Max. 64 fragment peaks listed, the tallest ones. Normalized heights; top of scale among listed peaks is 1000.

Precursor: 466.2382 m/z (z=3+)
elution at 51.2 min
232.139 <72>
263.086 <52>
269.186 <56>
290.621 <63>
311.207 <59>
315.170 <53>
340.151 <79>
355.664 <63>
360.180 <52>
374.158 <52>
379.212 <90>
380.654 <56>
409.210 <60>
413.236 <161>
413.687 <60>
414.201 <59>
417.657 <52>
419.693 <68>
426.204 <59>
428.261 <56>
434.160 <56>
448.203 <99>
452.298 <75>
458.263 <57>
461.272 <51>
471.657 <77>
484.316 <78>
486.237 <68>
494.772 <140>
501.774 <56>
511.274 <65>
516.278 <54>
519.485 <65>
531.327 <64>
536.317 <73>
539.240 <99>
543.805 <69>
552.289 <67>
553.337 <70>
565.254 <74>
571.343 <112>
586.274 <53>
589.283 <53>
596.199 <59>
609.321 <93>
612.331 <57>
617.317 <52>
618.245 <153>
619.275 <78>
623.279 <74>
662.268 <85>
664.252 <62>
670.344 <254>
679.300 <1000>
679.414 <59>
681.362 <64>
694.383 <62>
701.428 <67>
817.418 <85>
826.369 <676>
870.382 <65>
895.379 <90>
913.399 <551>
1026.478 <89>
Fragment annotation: 232.139 y2 | 379.212 y3 | 539.240 y4 | 679.300 y6 | 340.151 y6^2 | 826.369 y7 | 413.687 y7^2 | 913.399 y8 | 1026.478 y9 | 484.316 b4 | 571.343 b5 | 662.268 y6-NH3 | 895.379 y8-H2O | 448.203 y8-H2O^2 | 553.337 b5-H2O
ID: KELLSFGT(-18.01)C(+57.02)FGR
Match probability: 90%
Modified residues: dehydration on T8 and carbamidomethylation on C9; Chemical formula: C63H97N17O17S; Calculated mass: 1395.6969 Da; Matched intensity: 48%; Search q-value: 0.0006; Neutral mass: 1395.693 Da; Order not shown by the fragments: K1-L3, G7-T8, G11-R12

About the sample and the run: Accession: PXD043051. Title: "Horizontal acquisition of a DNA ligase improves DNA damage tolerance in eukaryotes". The sample analysed here came from Adineta vaga. Experimental condition: material: whole animal soluble protein extract. Peptides were produced with trypsin as the protease. Source instrument: timsTOF Pro.